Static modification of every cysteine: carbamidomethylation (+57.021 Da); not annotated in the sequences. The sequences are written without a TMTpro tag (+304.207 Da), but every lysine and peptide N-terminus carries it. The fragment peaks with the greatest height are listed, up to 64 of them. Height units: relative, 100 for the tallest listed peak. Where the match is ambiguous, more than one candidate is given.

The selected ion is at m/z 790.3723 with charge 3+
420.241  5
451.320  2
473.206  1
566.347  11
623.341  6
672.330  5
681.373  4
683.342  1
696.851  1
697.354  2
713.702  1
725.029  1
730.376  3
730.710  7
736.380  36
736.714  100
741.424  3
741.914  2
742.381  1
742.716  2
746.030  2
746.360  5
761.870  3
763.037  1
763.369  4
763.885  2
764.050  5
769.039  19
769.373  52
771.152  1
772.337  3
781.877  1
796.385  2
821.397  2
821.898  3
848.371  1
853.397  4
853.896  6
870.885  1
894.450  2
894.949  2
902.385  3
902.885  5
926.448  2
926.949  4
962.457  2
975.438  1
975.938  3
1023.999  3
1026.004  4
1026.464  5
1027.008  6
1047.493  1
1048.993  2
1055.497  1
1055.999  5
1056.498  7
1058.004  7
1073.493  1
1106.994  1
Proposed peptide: DM[Oxidation]GCLEPLRES[Phospho]DKD 0.90
Modified residues: oxidation on M2 and phosphorylation on S11
Elemental formula: C82[13C]14H160N21[15N]4O37PS2
Explained intensity: 24%
Cleavages seen: 6 of 13
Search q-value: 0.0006
Source protein: Integrin alpha-L (Itgal, P24063)
Position in protein: 1149-1162
Species: Mus musculus
Observed mass: 2368.095 Da
Order taken from the database: M2-E6, P7-R9, K13-D14
Interpreted peaks: 420.241 b1; 566.347 y2; 623.341 y8-H3PO4++; 672.330 y8++; 681.373 y3; 696.851 b9++; 697.354 b9++ iso1; 769.039 parent-CH4SO+++; 848.371 y4; 853.397 b12-H3PO4++; 853.896 b12-H3PO4++ iso1; 902.385 b12++; 902.885 b12++ iso1; 926.448 y13-H3PO4++; 926.949 y13-H3PO4++ iso1; 962.457 b6-CH4SO; 975.438 y13++; 975.938 y13++ iso1; 1026.464 b6

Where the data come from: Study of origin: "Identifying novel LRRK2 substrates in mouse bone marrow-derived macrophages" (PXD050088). Material from Mus musculus was analysed. Enzyme: trypsin. Precursors were fragmented using CID; instrument: Orbitrap Eclipse.